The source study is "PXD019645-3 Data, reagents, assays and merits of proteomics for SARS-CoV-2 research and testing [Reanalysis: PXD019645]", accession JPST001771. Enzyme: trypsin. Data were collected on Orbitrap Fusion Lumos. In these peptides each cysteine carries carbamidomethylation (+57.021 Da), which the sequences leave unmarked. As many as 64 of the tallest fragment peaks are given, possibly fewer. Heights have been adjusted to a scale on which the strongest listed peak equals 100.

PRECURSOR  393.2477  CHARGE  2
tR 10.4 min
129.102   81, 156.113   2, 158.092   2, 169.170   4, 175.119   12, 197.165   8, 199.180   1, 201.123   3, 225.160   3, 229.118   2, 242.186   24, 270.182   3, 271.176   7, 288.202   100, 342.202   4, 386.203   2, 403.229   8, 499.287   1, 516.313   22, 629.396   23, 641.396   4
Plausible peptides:
1. VGLLDLR	0.95
Calculated monoisotopic mass: 784.4807 Da
Residues the ladder does not order: V1-G2
Assigned peaks:
129.102   81 <a2>, 156.113   2 <unassigned>, 158.092   2 <y1-NH3>, 169.170   4 <unassigned>, 175.119   12 <y1>, 197.165   8 <unassigned>, 199.180   1 <unassigned>, 201.123   3 <internal LD-CO>, 225.160   3 <unassigned>, 229.118   2 <internal LD>, 242.186   24 <a3>, 270.182   3 <b3>, 271.176   7 <y2-NH3>, 288.202   100 <y2>, 342.202   4 <internal LLD>, 386.203   2 <y3-NH3>, 403.229   8 <y3>, 499.287   1 <y4-NH3>, 516.313   22 <y4>, 629.396   23 <y5>, 641.396   4 <unassigned>